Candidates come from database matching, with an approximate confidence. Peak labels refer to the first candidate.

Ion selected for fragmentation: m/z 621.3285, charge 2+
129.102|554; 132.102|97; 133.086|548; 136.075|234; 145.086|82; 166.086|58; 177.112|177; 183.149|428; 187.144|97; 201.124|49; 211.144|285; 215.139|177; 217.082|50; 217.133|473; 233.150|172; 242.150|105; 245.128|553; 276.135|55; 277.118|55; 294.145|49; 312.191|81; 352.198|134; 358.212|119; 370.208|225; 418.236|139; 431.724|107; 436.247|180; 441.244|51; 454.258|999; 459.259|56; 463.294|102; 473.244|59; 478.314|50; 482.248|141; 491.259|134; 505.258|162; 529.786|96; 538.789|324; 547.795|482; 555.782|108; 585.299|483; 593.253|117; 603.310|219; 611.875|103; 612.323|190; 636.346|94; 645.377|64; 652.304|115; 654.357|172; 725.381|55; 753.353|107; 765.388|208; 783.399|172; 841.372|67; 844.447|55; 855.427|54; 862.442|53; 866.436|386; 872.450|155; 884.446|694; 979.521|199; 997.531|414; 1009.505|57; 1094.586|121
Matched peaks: 132.10 [y1 +I], 233.15 [y2 +T], 370.21 [y3 +H], 654.36 [y6 +GNL], 783.40 [y7 +E], 884.45 [y8 +T], 997.53 [y9 +L], 1094.59 [y10 +P], 547.80 [y10^2], 245.13 [b2 +FP], 358.21 [b3 +L], 459.26 [b4 +T], 872.45 [b8], 1009.51 [b9 +H], 505.26 [b9^2], 555.78 [b10^2 +T], 215.14 [y2-H2O], 352.20 [y3-H2O], 636.35 [y6-H2O], 765.39 [y7-H2O], 866.44 [y8-H2O], 979.52 [y9-H2O], 538.79 [y10-H2O^2], 855.43 [b8-NH3], 217.13 [a2], 612.32 [prec-H2O^2], 183.15 [internal-PL-CO], 211.14 [internal-PL], 312.19 [internal-PLT]
Putative peptide: FPLTEGNLHTI
Conf.: firm
PTMs: none; Calculated mass: 1240.6452 Da; Protein's organism: Homo sapiens; Measured neutral mass: 1240.642 Da

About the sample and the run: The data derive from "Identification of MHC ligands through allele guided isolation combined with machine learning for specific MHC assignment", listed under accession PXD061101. Origin (species): Homo sapiens. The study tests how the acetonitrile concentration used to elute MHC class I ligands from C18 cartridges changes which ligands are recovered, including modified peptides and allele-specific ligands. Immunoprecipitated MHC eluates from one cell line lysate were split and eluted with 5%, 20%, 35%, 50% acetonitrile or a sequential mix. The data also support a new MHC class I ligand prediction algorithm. W6/32 immunoprecipitation of MHC class I from CHAPS lysates, TFA elution, split onto C18 Sep-Pak with 5/20/35/50% ACN or sequential elution, C18 desalting; nanoLC (EASY-nLC 1200, C18-AQ, 44 min) on Orbitrap Exploris 480 / Q Exactive, DDA. Recorded for this sample: strain: LP-1; material: cell line MHC class I immunopeptides; extract: 50% acetonitrile C18 elution. These peptides were analyzed without prior protease digestion. Acquired with HCD fragmentation.